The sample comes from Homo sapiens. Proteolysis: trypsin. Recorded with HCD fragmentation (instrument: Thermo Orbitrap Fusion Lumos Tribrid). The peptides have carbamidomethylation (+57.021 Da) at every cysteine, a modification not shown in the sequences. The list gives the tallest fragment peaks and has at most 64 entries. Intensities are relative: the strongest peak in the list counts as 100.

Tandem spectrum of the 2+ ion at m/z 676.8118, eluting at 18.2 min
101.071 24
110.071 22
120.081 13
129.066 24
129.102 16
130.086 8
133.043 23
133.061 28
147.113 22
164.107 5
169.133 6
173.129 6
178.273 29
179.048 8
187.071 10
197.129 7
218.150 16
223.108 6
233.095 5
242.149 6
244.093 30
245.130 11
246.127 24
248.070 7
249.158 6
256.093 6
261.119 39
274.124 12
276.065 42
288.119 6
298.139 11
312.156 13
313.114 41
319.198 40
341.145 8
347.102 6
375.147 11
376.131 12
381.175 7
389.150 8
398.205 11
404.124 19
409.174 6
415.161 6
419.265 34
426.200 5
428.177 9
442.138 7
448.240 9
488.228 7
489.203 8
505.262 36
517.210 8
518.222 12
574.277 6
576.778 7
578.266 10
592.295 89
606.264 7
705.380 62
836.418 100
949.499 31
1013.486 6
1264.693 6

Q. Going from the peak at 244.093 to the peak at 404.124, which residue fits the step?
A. The peaks are 160.031 apart, matching cysteine (C) with carbamidomethylation with residue mass 160.031.

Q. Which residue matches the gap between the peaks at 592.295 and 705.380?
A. Measured gap 113.085 versus residue mass 113.084: a match to leucine or isoleucine (L/I).

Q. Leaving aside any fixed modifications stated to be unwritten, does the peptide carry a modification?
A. None.

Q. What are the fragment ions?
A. 147.11 (y(1)+ +K), 218.15 (y(2)+ +A), 319.20 (y(3)+ +T), 448.24 (y(4)+ +E), 505.26 (y(5)+ +G), 592.30 (y(6)+ +S), 705.38 (y(7)+ +L), 836.42 (y(8)+ +M), 949.50 (y(9)+ +I), 129.07 (b(2)+ +GA), 244.09 (b(3)+ +D), 404.12 (b(4)+ +C), 517.21 (b(5)+ +I), 129.10 (y(1)-H2O+), 130.09 (y(1)-NH3+), 574.28 (y(6)-H2O+), 101.07 (a(2)+), 376.13 (a(4)+), 187.07 (int. AD), 245.13 (int. IM), 246.13 (int. CI-CO), 248.07 (int. DC-CO), 274.12 (int. CI), 276.07 (int. DC), 288.12 (int. GET), 347.10 (int. ADC), 389.15 (int. DCI), 133.04 (Imm-C(cam))

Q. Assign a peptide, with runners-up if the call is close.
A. GADCIMLSGETAK
Confidence: secure
Next best: none in contention

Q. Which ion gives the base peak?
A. m/z 836.418 is due to y(8)+, that is, the last 8 residues (MLSGETAK), charge 1+.

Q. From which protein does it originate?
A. Pyruvate kinase PKM (PKM, P14618), residues 355 to 367 (not unique: other genes encoding it, 1).